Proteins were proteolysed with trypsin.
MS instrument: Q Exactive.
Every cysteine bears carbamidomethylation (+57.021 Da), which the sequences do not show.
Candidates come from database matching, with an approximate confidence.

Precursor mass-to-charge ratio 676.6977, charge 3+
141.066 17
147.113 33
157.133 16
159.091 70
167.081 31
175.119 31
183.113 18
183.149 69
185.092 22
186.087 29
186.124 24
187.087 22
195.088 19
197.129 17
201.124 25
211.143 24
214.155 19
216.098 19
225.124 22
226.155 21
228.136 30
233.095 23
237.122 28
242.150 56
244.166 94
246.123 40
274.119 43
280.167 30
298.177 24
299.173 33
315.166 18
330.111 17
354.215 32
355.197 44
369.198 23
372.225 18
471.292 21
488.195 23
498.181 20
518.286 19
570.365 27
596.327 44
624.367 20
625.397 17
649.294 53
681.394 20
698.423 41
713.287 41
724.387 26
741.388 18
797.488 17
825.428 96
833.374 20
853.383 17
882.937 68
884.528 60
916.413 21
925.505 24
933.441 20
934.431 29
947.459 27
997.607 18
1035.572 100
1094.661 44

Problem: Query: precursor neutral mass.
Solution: 2027.071 Da [(m/z − 1.00728) × 3].

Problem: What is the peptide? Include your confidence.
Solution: LQGGTDFNTPLSVQVVQPK, almost certain

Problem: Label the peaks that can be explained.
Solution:
147.113	y1
214.155	a2
216.098	internal GGT
225.124	b2-17
226.155	y2-18
242.150	b2
244.166	y2
280.167	internal PLS-18
298.177	internal PLS
299.173	b3
315.166	internal SVQ
354.215	y3-18
355.197	y3-17
372.225	y3
471.292	y4
570.365	y5
681.394	y6-17
698.423	y6
797.488	y7
833.374	b8
884.528	y8
916.413	b9-18
934.431	b9
997.607	y9
1094.661	y10